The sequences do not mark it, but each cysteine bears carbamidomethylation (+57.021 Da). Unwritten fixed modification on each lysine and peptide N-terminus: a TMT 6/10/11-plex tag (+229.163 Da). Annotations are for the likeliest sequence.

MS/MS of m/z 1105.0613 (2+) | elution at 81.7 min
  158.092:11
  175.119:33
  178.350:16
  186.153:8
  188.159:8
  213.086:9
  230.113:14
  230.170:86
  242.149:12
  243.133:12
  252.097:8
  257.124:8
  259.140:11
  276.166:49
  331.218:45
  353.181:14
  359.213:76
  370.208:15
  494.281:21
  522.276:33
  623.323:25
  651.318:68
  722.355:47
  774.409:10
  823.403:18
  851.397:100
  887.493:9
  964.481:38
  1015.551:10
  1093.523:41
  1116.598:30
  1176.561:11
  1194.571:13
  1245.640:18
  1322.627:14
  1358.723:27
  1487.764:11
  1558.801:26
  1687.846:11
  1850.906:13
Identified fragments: {"158.092": "y1-NH3+", "175.119": "y1+", "230.113": "int. TQ", "230.170": "tag ion", "242.149": "int. QL", "243.133": "int. EL", "257.124": "int. QQ", "259.140": "y2-NH3+", "276.166": "y2+", "331.218": "a1+", "359.213": "b1+", "370.208": "int. QLQ", "494.281": "a2+", "522.276": "b2+", "623.323": "y10++", "651.318": "b3+", "722.355": "b4+", "774.409": "y6+", "823.403": "a5+", "851.397": "b5+", "887.493": "y7+", "964.481": "b6+", "1015.551": "y8+", "1093.523": "b7+", "1116.598": "y9+", "1176.561": "b8-H2O+", "1194.571": "b8+", "1245.640": "y10+", "1322.627": "b9+", "1358.723": "y11+", "1487.764": "y12+", "1558.801": "y13+", "1687.846": "y14+", "1850.906": "y15+"}
Best candidate: EYEAELETQLQQIETR - very strong
Mods: only the fixed ones; Theoretical neutral mass: 2208.1113 Da; Error: -1.5 ppm; Cleavages seen: 12 of 15; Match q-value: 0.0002; Observed mass: 2208.108 Da; Order taken from the database: Q11-E14

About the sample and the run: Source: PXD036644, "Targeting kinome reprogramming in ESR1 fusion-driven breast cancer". Species in the dataset: Homo sapiens and Mus musculus. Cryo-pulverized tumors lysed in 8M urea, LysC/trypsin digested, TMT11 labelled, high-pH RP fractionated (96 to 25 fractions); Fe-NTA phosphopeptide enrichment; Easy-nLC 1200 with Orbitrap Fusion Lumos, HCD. Conditions of this sample: material: patient-derived xenograft tumor; clinical group: ER-positive breast cancer; fraction: 05. The enzyme used for digestion was trypsin. MS/MS fragmentation: HCD.